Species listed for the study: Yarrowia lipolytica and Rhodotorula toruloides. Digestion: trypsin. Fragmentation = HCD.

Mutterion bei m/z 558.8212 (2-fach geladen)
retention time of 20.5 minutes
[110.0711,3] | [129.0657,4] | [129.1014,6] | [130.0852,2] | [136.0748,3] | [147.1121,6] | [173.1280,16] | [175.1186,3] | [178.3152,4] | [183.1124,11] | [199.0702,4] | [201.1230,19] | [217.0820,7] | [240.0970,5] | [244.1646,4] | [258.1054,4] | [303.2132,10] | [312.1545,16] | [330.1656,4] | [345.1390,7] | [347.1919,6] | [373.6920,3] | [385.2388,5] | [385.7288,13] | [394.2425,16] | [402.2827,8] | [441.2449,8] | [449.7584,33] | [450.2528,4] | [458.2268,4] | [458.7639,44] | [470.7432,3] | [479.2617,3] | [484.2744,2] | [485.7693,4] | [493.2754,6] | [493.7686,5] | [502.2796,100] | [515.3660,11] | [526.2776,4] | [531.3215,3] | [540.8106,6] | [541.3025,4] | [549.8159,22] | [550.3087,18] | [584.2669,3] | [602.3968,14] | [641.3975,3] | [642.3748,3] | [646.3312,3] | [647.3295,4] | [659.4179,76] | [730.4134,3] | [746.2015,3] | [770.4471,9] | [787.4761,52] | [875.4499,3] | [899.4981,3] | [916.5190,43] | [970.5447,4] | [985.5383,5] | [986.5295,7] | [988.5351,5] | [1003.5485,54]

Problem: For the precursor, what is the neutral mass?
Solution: Subtract 1.00728 from the m/z and multiply the result by 2: 1115.628 Da.

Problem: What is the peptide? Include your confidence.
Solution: ISEQGSLVRK
ID confidence: confident, 99%
Lower-ranked matches: none in contention

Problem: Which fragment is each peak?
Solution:
129.10: y1-H2O
130.09: y1-NH3
147.11: y1
173.13: a2
183.11: b2-H2O
199.07: internal SE-H2O
201.12: b2
217.08: internal SE
303.21: y2
312.15: b3-H2O
330.17: b3
345.14: internal SEQ
385.24: y7-H2O 2+
385.73: y7-NH3 2+
394.24: y7 2+
402.28: y3
449.76: y8-H2O 2+
450.25: y8-NH3 2+
458.23: b4
458.76: y8 2+
485.77: b9 2+
493.28: y9-H2O 2+
493.77: y9-NH3 2+
502.28: y9 2+
515.37: y4
549.82: precursor-H2O 2+
550.31: precursor-NH3 2+
584.27: b6-H2O
602.40: y5
659.42: y6
770.45: y7-NH3
787.48: y7
899.50: y8-NH3
916.52: y8
985.54: y9-H2O
986.53: y9-NH3
1003.55: y9

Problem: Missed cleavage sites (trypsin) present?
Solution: Number missed: 1, directly after R9.

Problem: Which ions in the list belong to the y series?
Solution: y1, y2, y3, y4, y5, y6, y7, y8 and y9.

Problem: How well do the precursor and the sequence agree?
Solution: Calculated m/z 558.8222 implies an error of -1.8 ppm.